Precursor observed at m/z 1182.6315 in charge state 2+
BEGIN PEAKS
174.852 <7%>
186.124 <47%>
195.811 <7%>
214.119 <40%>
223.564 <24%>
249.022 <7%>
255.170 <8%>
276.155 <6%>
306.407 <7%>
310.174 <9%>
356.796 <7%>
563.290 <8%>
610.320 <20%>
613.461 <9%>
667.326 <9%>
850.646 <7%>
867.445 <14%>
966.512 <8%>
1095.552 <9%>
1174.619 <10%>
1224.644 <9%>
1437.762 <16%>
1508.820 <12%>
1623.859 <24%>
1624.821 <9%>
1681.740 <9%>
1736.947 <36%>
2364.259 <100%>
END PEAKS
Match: NVLDSVIDATLKEVSLEYVEK
Est. probability: 99%
Calculated mass: 2363.2472 Da
Precursor mass error: +0.5 ppm
Intensity explained: 73%
Bond coverage: 10 of 20
Organism: Nitrososphaera viennensis
Observed mass: 2363.248 Da
Order not shown by the fragments: N1-V2, L3-V6, T10-K12, S15-L16, E17-V19, E20-K21
Peaks accounted for: 2364.259 = parent+, 186.124 = a2+, 214.119 = b2+, 1736.947 = y15+, 1623.859 = y14+, 610.320 = b6-H2O+, 1437.762 = y12+, 867.445 = y7+, 1508.820 = y13+, 1095.552 = y9+, 310.174 = b3-NH3+, 667.326 = y5+, 966.512 = y8+, 276.155 = y2+

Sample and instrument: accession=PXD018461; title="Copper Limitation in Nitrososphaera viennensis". The sample is from Nitrososphaera viennensis EN76. Recorded for this sample: strain: EN76; material: cells; treatment: copper limitation (TETA chelator); time: 13 days; extract: TRIzol protein extract. The proteins underwent trypsin digestion. Instrument of acquisition: Q Exactive Plus. Peaks come from MaxQuant's processed lists, in which most multiply charged fragments are given as 1+.